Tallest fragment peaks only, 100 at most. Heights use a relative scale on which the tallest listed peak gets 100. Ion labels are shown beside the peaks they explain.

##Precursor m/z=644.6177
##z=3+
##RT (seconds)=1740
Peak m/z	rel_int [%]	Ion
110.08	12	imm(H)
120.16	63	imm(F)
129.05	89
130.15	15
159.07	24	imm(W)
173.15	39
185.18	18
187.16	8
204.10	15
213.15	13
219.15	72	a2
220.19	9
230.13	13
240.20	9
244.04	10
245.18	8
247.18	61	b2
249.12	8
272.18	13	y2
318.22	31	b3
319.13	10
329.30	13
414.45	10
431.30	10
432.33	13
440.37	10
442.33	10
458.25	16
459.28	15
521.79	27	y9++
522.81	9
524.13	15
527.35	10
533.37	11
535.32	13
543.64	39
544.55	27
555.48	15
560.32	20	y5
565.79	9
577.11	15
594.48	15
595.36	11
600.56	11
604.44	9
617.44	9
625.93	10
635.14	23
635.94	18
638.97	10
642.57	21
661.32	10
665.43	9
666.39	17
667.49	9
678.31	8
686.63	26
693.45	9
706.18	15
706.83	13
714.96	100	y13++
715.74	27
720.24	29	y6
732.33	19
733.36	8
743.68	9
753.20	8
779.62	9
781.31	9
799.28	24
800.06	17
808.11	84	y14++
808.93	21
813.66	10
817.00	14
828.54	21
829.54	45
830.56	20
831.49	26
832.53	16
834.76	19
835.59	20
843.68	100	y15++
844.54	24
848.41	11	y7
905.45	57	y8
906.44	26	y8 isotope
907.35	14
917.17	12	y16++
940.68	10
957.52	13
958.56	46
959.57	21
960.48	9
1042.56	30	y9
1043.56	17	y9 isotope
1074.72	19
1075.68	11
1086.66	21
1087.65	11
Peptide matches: {"VFAWGSNQHGQC(+57.02)GC(+57.02)APR": 0.99}
Elemental formula: C81H118N28O24S2
Monoisotopic mass: 1930.8315 Da
Error: -0.1 ppm
Share of listed intensity explained: 37%
Bond coverage: 10 of 16
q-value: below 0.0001
Protein: Myosin H (TGME49_243250, A0A125YQD4)
Taxon: Toxoplasma gondii

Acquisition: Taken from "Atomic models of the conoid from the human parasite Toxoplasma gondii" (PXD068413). The material is from Toxoplasma gondii. Proteins were proteolysed with trypsin. Instrument | Orbitrap Eclipse. Fragment m/z values are accurate only to about 0.5.